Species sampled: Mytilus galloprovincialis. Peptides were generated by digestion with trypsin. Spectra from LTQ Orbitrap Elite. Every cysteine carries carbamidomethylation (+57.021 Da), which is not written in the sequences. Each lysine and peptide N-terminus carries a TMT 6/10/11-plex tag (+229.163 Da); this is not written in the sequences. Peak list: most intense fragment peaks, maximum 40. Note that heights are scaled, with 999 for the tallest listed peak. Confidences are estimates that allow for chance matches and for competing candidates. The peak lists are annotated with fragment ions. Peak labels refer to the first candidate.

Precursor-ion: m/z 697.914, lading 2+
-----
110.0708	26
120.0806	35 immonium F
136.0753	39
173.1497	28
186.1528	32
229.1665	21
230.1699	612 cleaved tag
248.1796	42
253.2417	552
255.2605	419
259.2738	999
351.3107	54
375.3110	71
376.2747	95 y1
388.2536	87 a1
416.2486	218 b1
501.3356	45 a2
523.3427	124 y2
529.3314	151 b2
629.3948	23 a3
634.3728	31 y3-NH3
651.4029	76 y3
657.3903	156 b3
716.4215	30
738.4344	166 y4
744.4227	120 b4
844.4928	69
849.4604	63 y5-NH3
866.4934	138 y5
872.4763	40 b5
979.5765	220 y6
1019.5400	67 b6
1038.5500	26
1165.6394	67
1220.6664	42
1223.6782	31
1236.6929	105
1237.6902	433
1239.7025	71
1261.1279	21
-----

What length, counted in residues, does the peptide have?
Length: 7 residues.

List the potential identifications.
WLQSQFK [firm]

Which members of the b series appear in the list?
b1, b2, b3, b4, b5 and b6.